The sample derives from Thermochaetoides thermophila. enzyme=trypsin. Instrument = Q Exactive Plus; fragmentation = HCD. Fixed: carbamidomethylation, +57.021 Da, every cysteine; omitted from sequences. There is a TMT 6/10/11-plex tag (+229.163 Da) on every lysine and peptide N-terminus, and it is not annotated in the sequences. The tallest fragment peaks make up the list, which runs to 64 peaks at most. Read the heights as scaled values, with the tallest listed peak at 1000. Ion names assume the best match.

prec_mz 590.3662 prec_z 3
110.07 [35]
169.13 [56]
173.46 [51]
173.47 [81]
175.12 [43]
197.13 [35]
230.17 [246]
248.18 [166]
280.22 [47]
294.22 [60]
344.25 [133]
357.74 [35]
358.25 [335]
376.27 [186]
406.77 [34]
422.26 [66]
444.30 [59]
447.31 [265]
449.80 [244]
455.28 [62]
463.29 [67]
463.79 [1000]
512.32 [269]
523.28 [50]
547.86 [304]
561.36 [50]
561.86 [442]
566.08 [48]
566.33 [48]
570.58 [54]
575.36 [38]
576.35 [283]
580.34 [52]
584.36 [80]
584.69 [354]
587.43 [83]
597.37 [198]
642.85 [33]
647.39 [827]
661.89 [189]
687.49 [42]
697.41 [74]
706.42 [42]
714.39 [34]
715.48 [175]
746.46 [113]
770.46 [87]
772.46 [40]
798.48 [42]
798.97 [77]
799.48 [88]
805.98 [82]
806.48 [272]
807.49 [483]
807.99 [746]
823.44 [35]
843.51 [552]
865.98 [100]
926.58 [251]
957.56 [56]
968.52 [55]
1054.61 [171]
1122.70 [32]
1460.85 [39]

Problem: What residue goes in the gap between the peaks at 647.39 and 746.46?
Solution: Measured gap 99.07 versus residue mass 99.07: a match to valine (V).

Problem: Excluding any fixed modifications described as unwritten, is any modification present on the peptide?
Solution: No modifications to list.

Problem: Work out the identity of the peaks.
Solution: y1 +K 376.27, y2 +A 447.31, y3 +E 576.35, y4 +A 647.39, y5 +V 746.46, y6 +P 843.51, y6++ 422.26, y7 +N 957.56, y8 +P 1054.61, b1 +K 587.43, b1++ 294.22, b2 +Q 715.48, b2++ 358.25, b3++ +P 406.77, b4 +N 926.58, b4++ 463.79, b5++ +P 512.32, b6 +V 1122.70, b6++ 561.86, b7++ +A 597.37, b8++ +E 661.89, b9++ +A 697.41, b4-NH3++ 455.28, a2 687.49, p-H2O+++ 584.36, p-NH3+++ 584.69, internal PV-CO 169.13, internal PV 197.13, whole tag 230.17

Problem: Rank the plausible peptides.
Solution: KQPNPVAEAK
Confidence in the match: 0.99

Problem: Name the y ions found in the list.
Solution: y1, y2, y3, y4, y5, y6, y7 and y8.

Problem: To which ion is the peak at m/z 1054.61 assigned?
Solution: The peak at m/z 1054.61 is assigned to y8, which represents the last 8 residues (PNPVAEAK), charge 1+.